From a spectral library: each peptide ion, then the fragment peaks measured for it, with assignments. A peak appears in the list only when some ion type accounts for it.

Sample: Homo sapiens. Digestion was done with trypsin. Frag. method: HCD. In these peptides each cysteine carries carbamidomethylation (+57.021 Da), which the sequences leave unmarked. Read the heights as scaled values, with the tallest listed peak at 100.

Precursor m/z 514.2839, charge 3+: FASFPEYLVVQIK
pico m/z 136.0757, int. 100 imm. Y
pico m/z 120.0810, int. 52 imm. F
pico m/z 586.3932, int. 50 y5
pico m/z 487.3232, int. 39 y4
pico m/z 227.1023, int. 26 int. PE
pico m/z 699.4741, int. 22 y6
pico m/z 327.2025, int. 17 int. VVQ
pico m/z 228.1342, int. 14 int. VQ
pico m/z 191.1178, int. 14 a2
pico m/z 260.1966, int. 13 y2
pico m/z 288.1340, int. 13 b3-H2O
pico m/z 219.1133, int. 13 b2
pico m/z 390.1662, int. 12 int. PEY
pico m/z 102.0553, int. 12 imm. E
pico m/z 435.2013, int. 11 b4-H2O
pico m/z 129.1024, int. 11 y1-H2O
pico m/z 862.5338, int. 10 y7
pico m/z 388.2538, int. 10 y3
pico m/z 306.1456, int. 10 b3
pico m/z 679.3103, int. 9 b6
pico m/z 185.1651, int. 9 int. LV-CO
pico m/z 213.1595, int. 9 int. LV
pico m/z 371.2286, int. 9 y3-NH3
pico m/z 453.2155, int. 8 b4
pico m/z 249.1590, int. 8 int. YL-CO
pico m/z 440.2863, int. 8 int. LVVQ
pico m/z 147.1129, int. 7 y1
pico m/z 661.2964, int. 7 b6-H2O
pico m/z 341.2180, int. 7 int. VQI
pico m/z 544.8196, int. 6 y9++
pico m/z 842.3702, int. 6 b7
pico m/z 824.3579, int. 6 b7-H2O
pico m/z 425.2168, int. 5 a4
pico m/z 171.1491, int. 5 int. VV-CO
pico m/z 370.2443, int. 5 y3-H2O
pico m/z 199.1073, int. 5 int. PE-CO
pico m/z 550.2633, int. 5 b5
pico m/z 374.1707, int. 5 int. FPE
pico m/z 101.0713, int. 5 imm. Q
pico m/z 814.3744, int. 5 a7
pico m/z 277.1543, int. 5 int. YL
pico m/z 199.1440, int. 5 int. VV
pico m/z 242.1496, int. 3 int. QI
pico m/z 532.2490, int. 3 b5-H2O
Match confidence: 99%

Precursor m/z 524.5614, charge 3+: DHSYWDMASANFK
pico m/z 804.2979, int. 100 b6
pico m/z 253.0931, int. 93 b2
pico m/z 566.2932, int. 89 y5
pico m/z 136.0759, int. 85 imm. Y
pico m/z 110.0719, int. 72 imm. H
pico m/z 104.0533, int. 71 imm. M
pico m/z 120.0810, int. 65 imm. F
pico m/z 637.3297, int. 62 y6
pico m/z 294.1799, int. 58 y2
pico m/z 129.1024, int. 32 y1-H2O
pico m/z 159.0915, int. 32 imm. W
pico m/z 340.1240, int. 26 b3
pico m/z 147.1126, int. 24 y1
pico m/z 322.1165, int. 22 b3-H2O
pico m/z 503.1874, int. 19 b4
pico m/z 225.1001, int. 17 a2
pico m/z 130.0857, int. 15 y1-NH3
Match confidence: 99%

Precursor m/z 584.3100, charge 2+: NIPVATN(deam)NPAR
pico m/z 940.4899, int. 100 y9
pico m/z 744.3669, int. 79 y7
pico m/z 200.1397, int. 77 a2
pico m/z 169.1338, int. 49 int. PV-CO
pico m/z 470.7487, int. 47 y9++
pico m/z 197.1289, int. 27 int. PV
pico m/z 843.4384, int. 21 y8
pico m/z 457.2520, int. 19 y4
pico m/z 673.3301, int. 19 y6
pico m/z 228.1347, int. 13 b2
pico m/z 268.1660, int. 10 int. PVA
pico m/z 343.2095, int. 7 y3
pico m/z 572.2787, int. 7 y5
pico m/z 175.1192, int. 5 y1
pico m/z 461.7431, int. 4 y9-H2O++
pico m/z 726.3540, int. 3 y7-H2O
pico m/z 326.1822, int. 3 y3-NH3
pico m/z 923.4713, int. 3 y9-NH3
pico m/z 369.2144, int. 2 int. PVAT
pico m/z 922.4733, int. 2 b9
pico m/z 440.2214, int. 2 y4-NH3
pico m/z 158.0931, int. 1 y1-NH3
pico m/z 325.1851, int. 1 b3
Match confidence: 99%

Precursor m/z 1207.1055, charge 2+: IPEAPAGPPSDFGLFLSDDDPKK
pico m/z 372.2601, int. 100 y3
pico m/z 1001.9957, int. 59 y19++
pico m/z 298.1401, int. 44 int. PEA
pico m/z 226.1545, int. 30 int. PK
pico m/z 411.2247, int. 29 b4
pico m/z 2002.9824, int. 26 y19
pico m/z 1777.8776, int. 25 y16
pico m/z 636.3380, int. 24 b7
pico m/z 1037.5215, int. 23 y20++
pico m/z 1150.5679, int. 23 y22++
pico m/z 2041.9556, int. 21 b20
pico m/z 1382.7061, int. 20 y12 iso1
pico m/z 889.4390, int. 20 y16++
pico m/z 1381.7063, int. 18 y12
pico m/z 1834.8805, int. 18 y17
pico m/z 340.1881, int. 18 b3
pico m/z 804.3754, int. 18 y7
pico m/z 1064.5269, int. 14 y9
pico m/z 487.2872, int. 14 y4
pico m/z 523.2534, int. 14 int. PEAPAG
pico m/z 211.1437, int. 13 b2
pico m/z 383.2280, int. 13 a4
pico m/z 602.3162, int. 13 y5
pico m/z 1032.4973, int. 13 b11
pico m/z 227.1025, int. 12 int. PE
pico m/z 1680.8141, int. 12 y15
pico m/z 1926.9211, int. 12 b19
pico m/z 579.3160, int. 11 b6
pico m/z 1198.5792, int. 10 precursor-NH3++
pico m/z 466.2328, int. 9 int. PEAPA
pico m/z 1496.7412, int. 9 b15
pico m/z 608.3384, int. 8 a7
pico m/z 183.1495, int. 6 a2
pico m/z 993.4782, int. 5 y19-NH3++
pico m/z 1234.6221, int. 5 y11
pico m/z 717.3416, int. 5 y6
pico m/z 917.9413, int. 5 y17++
pico m/z 1028.9988, int. 5 y20-NH3++
pico m/z 551.3202, int. 4 a6
Match confidence: 99%